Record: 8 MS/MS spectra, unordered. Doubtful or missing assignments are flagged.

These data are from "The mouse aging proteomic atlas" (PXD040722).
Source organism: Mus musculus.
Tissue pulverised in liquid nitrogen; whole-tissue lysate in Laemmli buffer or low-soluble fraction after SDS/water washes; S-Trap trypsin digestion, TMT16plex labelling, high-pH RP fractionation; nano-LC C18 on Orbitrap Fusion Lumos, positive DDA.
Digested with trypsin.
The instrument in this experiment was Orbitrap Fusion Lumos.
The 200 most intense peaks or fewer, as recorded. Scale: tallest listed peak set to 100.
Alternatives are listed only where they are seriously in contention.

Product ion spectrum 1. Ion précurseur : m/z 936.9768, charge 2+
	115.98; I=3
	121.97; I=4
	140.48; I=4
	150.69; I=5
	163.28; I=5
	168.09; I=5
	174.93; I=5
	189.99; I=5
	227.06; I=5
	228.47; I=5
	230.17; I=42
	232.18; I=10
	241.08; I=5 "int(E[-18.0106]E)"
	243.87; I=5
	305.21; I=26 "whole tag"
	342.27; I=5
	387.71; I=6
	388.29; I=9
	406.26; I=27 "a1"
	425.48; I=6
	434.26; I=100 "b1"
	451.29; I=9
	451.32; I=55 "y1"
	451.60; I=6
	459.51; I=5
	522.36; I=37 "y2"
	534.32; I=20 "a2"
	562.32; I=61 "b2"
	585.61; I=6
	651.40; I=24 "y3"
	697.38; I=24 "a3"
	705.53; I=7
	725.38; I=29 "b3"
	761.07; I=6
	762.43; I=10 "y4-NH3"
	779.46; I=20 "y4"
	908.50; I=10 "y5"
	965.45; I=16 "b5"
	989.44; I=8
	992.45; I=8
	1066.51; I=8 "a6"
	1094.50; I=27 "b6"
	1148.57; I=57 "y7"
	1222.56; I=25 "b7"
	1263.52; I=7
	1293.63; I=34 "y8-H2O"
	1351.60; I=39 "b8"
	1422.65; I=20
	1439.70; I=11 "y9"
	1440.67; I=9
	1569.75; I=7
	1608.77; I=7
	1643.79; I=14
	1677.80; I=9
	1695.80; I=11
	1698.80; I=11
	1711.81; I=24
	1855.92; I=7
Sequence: [+304.2071]-EQYE[-18.0106]EEQEAK[+304.2071]
Estimated confidence: possible, 45%
Other possibilities: [+304.2071]-EQYEE[-18.0106]EQEAK[+304.2071] (possible, 45%)
Neutral mass: 1871.939 Da

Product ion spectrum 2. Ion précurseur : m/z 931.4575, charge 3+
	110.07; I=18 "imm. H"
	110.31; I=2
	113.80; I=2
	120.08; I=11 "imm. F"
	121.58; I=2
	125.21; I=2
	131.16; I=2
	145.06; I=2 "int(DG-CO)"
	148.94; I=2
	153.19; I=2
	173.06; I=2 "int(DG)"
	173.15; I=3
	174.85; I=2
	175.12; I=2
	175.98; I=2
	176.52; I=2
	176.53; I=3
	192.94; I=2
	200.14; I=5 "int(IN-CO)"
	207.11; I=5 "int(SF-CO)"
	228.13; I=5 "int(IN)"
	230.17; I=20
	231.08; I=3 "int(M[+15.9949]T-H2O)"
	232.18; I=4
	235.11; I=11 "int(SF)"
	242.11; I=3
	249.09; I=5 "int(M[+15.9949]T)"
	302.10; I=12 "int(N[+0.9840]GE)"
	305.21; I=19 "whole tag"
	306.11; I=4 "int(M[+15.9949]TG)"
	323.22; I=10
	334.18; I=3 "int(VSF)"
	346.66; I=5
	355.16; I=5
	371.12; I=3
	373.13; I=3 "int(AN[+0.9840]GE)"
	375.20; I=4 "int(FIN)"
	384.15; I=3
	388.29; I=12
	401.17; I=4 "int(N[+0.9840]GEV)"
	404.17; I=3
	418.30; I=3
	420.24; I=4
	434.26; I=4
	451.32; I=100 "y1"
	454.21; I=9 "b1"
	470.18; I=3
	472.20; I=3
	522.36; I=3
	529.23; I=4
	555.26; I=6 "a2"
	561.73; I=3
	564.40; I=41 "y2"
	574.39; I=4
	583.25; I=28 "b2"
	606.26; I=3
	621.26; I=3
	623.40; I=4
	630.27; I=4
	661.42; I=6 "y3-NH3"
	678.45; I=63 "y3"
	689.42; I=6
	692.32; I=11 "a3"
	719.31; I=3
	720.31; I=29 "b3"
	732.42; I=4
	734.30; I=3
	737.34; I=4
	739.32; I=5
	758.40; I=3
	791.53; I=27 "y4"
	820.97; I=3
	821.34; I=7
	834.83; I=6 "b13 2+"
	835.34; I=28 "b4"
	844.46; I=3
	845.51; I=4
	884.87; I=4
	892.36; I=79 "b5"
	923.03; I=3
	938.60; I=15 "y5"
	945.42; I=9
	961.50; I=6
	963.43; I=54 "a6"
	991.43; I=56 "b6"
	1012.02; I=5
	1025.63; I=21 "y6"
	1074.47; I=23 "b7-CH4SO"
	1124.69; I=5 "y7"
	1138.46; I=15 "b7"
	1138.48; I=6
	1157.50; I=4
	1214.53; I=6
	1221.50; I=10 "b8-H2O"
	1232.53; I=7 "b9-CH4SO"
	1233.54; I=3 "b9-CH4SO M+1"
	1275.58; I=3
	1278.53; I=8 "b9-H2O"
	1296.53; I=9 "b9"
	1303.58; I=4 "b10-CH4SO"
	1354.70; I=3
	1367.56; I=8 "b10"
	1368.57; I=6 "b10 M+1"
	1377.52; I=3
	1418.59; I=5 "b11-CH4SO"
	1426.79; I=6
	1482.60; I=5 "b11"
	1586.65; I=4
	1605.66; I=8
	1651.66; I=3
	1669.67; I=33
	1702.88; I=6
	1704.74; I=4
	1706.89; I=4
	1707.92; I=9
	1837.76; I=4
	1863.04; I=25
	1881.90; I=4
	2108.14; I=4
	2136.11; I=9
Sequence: [+304.2071]-C[+45.9877]EHDGVM[+15.9949]TGAN[+0.9840]GEVSFINIK[+304.2071]
Estimated confidence: probable, 90%
Neutral mass: 2791.351 Da

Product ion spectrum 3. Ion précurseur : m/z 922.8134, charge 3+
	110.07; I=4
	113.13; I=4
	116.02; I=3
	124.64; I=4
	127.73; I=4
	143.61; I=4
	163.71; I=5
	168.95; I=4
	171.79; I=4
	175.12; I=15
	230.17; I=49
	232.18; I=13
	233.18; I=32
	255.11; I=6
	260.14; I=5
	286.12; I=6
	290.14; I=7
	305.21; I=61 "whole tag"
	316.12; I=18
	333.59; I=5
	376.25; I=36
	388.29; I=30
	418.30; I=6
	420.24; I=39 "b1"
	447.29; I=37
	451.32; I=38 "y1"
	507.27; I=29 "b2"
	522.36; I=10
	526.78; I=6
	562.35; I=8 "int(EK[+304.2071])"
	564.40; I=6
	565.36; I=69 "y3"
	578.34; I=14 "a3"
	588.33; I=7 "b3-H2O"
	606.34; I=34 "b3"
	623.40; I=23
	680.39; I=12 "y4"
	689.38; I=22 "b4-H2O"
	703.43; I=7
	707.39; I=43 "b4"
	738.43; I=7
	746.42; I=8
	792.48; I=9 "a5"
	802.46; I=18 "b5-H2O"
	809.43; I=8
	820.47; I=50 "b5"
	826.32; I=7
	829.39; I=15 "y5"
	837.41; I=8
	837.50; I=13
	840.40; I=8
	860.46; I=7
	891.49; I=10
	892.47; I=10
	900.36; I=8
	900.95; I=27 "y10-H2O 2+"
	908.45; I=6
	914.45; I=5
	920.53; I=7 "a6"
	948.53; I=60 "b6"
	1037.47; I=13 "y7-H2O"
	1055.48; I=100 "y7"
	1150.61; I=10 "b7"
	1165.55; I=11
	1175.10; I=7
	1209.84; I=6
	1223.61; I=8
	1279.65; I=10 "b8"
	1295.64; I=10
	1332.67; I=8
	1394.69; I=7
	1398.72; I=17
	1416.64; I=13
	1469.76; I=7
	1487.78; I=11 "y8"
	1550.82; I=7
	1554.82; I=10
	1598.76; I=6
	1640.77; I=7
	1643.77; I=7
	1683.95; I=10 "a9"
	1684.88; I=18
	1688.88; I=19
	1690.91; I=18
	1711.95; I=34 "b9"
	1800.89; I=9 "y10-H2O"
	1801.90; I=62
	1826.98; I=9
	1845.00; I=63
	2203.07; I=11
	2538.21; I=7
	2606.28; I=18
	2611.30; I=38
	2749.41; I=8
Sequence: [+304.2071]-DSVTLQW[+15.9949]EK[+304.2071]PEC[+45.9877]DGGK[+304.2071]
Estimated confidence: possible, 40%
Neutral mass: 2765.418 Da

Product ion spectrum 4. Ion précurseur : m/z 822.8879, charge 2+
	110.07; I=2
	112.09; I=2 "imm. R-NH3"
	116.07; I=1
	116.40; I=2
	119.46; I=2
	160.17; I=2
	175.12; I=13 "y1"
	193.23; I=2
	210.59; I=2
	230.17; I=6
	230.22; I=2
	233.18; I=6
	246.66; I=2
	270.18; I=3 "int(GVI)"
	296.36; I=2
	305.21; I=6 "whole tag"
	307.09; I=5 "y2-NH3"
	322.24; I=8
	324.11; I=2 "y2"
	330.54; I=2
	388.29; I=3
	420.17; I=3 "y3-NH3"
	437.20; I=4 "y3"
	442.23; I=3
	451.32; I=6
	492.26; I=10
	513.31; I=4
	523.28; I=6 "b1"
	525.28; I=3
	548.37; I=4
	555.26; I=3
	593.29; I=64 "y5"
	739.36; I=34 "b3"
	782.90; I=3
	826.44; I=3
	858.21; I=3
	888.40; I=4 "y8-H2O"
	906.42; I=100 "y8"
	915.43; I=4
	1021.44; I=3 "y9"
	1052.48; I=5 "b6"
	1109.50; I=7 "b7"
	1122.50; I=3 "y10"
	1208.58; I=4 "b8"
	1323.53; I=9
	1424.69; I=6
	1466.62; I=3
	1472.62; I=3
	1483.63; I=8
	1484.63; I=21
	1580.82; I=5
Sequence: [+304.2071]-W[+31.9898]TDPTDGVIC[+45.9877]R
Estimated confidence: possible, 40%
Neutral mass: 1643.761 Da

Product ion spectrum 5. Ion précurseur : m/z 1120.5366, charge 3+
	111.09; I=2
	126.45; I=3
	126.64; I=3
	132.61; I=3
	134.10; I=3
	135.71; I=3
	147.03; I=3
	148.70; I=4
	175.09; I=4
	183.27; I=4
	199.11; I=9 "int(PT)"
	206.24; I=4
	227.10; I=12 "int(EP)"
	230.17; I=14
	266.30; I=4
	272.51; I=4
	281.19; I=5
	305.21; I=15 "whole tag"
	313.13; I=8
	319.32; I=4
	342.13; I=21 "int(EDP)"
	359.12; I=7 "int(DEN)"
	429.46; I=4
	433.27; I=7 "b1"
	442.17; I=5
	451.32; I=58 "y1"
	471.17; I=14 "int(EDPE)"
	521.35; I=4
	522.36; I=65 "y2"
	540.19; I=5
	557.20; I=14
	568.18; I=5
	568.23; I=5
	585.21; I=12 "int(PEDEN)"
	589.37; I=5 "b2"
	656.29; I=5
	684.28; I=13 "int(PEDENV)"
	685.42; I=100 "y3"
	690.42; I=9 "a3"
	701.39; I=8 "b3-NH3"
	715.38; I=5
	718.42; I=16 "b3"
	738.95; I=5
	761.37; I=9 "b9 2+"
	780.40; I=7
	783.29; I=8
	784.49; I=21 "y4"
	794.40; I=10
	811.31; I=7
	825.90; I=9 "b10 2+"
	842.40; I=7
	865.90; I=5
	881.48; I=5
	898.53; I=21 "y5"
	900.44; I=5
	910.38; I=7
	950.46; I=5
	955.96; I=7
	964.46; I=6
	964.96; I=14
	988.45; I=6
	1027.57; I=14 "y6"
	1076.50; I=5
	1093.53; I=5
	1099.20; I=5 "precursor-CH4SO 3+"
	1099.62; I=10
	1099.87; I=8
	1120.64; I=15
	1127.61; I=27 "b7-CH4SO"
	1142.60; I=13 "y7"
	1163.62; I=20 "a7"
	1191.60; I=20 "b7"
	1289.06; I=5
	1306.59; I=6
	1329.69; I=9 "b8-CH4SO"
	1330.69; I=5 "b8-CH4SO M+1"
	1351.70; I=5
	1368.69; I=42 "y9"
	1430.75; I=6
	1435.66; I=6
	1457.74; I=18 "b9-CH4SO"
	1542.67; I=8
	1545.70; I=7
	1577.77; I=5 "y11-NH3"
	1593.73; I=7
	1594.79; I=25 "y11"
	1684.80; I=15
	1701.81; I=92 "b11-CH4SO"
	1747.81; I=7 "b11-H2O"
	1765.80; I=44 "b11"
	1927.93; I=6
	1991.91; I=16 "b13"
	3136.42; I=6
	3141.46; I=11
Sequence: [+304.2071]-QREPTM[+15.9949]QW[+15.9949]QEDPEPEDENVYAK[+304.2071]
Estimated confidence: likely, 65%
Other possibilities: [+304.2071]-QREP[+15.9949]TMQW[+15.9949]QEDPEPEDENVYAK[+304.2071] (unlikely, 5%)
Neutral mass: 3358.588 Da

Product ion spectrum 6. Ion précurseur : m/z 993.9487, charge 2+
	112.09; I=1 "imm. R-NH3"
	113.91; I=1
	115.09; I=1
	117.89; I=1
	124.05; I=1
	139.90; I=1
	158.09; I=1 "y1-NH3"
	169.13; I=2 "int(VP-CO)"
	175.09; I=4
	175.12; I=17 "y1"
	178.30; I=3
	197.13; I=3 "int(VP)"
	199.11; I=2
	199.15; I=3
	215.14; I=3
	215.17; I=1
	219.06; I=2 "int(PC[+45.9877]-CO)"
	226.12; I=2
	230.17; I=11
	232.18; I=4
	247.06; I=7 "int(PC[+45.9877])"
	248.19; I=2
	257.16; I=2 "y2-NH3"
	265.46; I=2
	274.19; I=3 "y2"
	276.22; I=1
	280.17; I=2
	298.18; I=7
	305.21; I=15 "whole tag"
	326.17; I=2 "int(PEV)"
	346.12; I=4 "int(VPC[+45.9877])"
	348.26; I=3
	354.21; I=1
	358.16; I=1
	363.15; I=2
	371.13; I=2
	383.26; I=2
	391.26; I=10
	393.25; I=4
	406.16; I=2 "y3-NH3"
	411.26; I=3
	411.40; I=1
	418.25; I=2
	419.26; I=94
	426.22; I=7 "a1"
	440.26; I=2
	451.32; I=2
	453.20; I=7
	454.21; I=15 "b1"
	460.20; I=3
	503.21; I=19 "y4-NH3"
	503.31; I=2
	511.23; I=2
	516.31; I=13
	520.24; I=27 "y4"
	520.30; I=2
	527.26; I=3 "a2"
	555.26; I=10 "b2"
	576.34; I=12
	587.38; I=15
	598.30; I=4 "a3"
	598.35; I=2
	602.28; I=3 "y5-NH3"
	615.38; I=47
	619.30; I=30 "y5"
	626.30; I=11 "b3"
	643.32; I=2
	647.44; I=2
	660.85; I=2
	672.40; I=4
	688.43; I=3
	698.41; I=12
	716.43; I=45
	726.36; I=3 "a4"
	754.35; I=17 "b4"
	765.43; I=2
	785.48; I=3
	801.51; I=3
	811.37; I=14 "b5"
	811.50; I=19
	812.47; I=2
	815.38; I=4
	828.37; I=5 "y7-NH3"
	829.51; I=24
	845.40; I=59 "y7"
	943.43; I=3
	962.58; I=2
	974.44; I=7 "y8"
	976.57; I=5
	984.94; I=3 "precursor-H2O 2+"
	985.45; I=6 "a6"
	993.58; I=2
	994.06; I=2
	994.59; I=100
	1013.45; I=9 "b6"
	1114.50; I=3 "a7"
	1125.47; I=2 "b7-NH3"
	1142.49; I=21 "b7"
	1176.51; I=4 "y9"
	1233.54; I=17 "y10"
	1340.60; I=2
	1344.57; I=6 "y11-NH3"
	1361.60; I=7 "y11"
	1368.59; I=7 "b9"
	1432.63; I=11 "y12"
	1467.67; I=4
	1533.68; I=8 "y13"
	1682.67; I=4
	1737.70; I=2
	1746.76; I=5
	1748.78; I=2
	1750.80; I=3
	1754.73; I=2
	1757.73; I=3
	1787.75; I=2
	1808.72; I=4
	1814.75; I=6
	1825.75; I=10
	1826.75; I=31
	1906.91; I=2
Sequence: [+304.2071]-C[+45.9877]TAQGW[+15.9949]EPEVPC[+45.9877]VR
Estimated confidence: possible, 40%
Neutral mass: 1985.883 Da

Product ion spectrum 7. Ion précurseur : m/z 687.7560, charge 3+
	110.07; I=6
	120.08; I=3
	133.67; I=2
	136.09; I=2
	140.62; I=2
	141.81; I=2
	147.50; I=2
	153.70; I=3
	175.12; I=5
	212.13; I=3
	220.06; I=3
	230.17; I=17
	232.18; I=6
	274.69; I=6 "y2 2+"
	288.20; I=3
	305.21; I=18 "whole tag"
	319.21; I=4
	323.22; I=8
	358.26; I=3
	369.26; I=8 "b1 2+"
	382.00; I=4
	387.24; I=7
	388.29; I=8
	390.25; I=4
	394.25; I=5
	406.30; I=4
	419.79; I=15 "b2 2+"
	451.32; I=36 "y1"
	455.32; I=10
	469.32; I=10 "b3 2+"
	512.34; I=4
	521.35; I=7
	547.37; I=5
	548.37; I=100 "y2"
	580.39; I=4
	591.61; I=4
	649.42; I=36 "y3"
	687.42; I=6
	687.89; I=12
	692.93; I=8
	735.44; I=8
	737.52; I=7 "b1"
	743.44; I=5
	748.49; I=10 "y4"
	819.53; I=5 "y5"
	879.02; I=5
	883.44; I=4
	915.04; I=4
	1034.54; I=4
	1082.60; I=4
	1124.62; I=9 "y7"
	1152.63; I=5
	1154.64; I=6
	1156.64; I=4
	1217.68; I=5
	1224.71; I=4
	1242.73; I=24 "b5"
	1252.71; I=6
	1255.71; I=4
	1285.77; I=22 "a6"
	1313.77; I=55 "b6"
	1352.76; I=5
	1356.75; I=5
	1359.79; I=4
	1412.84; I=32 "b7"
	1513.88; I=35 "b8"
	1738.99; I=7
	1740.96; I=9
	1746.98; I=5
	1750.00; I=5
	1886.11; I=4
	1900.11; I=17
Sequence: [+304.2071]-K[+304.2071]TVSW[+31.9898]AVTPK[+304.2071]
Estimated confidence: probable, 85%
Explained intensity: 59%; Cleavages seen: 8 of 9; Neutral mass: 2060.246 Da; Order not shown by the fragments: S4-W5

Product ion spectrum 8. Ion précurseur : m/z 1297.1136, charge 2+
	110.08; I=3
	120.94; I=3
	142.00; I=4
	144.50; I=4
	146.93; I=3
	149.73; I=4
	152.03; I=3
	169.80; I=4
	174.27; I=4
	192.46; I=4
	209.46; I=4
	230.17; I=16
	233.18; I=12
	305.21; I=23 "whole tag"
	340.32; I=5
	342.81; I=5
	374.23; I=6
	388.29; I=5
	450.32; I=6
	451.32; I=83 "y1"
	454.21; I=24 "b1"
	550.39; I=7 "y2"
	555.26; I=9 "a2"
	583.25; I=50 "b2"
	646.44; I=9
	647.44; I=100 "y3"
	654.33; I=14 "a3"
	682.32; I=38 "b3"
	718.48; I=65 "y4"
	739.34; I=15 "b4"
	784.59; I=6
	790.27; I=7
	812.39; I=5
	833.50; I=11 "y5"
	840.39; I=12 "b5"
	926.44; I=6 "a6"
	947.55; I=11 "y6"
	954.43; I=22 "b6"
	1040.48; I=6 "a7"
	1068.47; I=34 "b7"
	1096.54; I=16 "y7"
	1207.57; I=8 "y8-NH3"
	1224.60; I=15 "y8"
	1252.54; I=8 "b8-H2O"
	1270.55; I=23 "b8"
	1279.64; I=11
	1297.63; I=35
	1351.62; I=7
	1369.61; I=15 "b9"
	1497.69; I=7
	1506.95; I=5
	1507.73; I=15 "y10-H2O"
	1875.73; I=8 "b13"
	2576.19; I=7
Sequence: [+304.2071]-C[+45.9877]EVGTNNW[+15.9949]VQC[+45.9877]NDAPVK[+304.2071]
Estimated confidence: possible, 40%
Neutral mass: 2592.213 Da